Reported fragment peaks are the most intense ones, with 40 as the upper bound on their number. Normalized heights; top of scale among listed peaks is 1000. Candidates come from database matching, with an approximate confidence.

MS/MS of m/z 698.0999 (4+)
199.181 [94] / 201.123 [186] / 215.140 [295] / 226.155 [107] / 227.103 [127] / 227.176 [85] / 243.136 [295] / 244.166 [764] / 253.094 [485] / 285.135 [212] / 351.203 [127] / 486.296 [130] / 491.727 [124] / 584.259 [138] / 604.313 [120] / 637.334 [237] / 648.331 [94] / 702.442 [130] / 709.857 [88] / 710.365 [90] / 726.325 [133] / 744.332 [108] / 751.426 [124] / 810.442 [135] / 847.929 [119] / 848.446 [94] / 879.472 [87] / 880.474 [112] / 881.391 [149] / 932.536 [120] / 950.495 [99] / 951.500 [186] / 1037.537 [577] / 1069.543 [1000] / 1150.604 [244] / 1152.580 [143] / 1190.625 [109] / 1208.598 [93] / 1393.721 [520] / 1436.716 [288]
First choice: DHQYSLHTLLLDFHPELEDLEPK
ID confidence: 90%
Modifications: none
Monoisotopic mass: 2788.3708 Da
Precursor mass error: -0.1 ppm
Share of listed intensity explained: 61%
Backbone bonds with an ion: 10 of 22
Measured neutral mass: 2788.370 Da
Explained peaks: {"199.181": "LL-CO internal", "201.123": "SL internal", "215.140": "TL internal", "226.155": "y2-H2O", "227.103": "PE internal", "227.176": "LL internal", "243.136": "EL internal", "244.166": "y2", "253.094": "b2", "285.135": "FH internal", "486.296": "y4", "491.727": "b8 2+", "584.259": "PELED internal", "709.857": "b12-H2O 2+", "710.365": "b12-H2O 2+ isotope", "726.325": "b6-H2O", "744.332": "b6", "847.929": "y14 2+", "881.391": "b7", "1069.543": "y9", "1208.598": "b10", "1436.716": "b12"}

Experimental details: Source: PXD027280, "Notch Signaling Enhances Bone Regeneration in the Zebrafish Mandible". Species sampled: Danio rerio. Recorded for this sample: material: regenerating mandible tissue. Proteolysis: trypsin. Instrument used: Q Exactive HF. Fragment m/z values are singly charged equivalents where a charge could be assigned, and as recorded otherwise.